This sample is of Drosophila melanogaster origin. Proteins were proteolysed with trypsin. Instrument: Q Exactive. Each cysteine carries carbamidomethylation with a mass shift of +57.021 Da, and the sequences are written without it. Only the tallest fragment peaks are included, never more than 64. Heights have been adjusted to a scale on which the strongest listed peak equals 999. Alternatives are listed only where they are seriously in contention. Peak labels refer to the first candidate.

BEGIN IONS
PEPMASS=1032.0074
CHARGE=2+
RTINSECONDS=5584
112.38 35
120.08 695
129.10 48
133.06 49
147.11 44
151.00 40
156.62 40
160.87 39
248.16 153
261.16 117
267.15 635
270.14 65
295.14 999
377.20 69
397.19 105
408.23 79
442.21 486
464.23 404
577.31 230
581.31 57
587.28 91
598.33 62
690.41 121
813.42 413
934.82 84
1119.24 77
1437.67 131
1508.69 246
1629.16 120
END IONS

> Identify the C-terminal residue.
Lysine [K].

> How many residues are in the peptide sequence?
The peptide has 17 residues.

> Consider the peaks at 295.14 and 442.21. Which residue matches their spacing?
For a gap of 147.07, the match is phenylalanine (F), with residue mass 147.07.

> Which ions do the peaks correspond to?
147.11 -> y1 | 248.16 -> y2 | 377.20 -> y3 | 464.23 -> y4 | 577.31 -> y5 | 690.41 -> y6 | 1437.67 -> y12 | 1508.69 -> y13 | 295.14 -> b2 | 442.21 -> b3 | 129.10 -> y1-H2O | 267.15 -> a2 | 261.16 -> internal-FL | 408.23 -> internal-FFL | 120.08 -> immonium F

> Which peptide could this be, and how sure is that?
FFFLANDEM[Oxidation]LEILSETK
Certainty: confident

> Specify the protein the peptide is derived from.
Dynein heavy chain at 62B (Dhc62B, Q7KVA7), residues 1015 to 1031.

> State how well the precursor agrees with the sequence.
The m/z should be 1032.0057 in theory, so the error is +1.6 ppm.

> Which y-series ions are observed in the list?
y1, y2, y3, y4, y5, y6, y12 and y13.